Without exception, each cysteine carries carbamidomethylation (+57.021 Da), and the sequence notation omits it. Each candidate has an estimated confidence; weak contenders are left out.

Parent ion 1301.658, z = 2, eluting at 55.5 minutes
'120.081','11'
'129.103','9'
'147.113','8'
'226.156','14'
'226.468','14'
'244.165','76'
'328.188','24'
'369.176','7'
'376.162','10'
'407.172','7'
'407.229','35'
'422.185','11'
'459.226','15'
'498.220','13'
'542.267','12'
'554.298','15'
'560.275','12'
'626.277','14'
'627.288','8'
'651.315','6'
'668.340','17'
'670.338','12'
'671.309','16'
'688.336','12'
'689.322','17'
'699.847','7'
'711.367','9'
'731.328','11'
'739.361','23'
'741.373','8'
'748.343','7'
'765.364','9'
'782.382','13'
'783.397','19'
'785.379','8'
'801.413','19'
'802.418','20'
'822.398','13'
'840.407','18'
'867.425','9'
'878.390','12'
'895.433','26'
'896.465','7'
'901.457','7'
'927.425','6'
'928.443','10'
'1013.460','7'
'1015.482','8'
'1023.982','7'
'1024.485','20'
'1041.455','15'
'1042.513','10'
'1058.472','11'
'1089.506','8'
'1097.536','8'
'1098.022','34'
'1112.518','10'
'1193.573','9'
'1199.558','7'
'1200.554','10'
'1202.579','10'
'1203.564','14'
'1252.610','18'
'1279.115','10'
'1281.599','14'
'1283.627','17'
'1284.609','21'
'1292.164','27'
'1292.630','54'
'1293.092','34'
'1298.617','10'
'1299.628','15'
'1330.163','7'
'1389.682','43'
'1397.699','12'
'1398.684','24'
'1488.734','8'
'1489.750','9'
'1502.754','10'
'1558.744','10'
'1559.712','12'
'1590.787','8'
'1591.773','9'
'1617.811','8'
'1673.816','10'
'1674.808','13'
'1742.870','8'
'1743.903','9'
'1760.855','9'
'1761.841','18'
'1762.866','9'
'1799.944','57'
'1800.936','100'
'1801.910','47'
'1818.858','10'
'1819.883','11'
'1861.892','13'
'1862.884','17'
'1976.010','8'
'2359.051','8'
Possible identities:
- DILMTQTPLSLPVSLGDQASISCR | 0.90
Mods: only the fixed ones | Molecular formula: C110H188N30O38S2 | Share of listed intensity explained: 19% | Bond coverage: 6 of 23
Peak identities: y3 (422.185) | b7-H2O (785.379) | y10-NH3 (1089.506) | y11 (1193.573) | y12 (1292.630) | y13 (1389.682) | y14 (1502.754) | y17 (1799.944) | y17 13C (1800.936)

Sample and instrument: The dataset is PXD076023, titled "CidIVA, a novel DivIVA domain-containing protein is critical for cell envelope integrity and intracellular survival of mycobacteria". Recorded for this sample: organism: Mycobacterium smegmatis; material: cell lysate immunoprecipitate; treatment: anti-FLAG pull-down; time: 12 h growth. Enzyme used for proteolysis: trypsin. Instrument: orbitrap, HCD.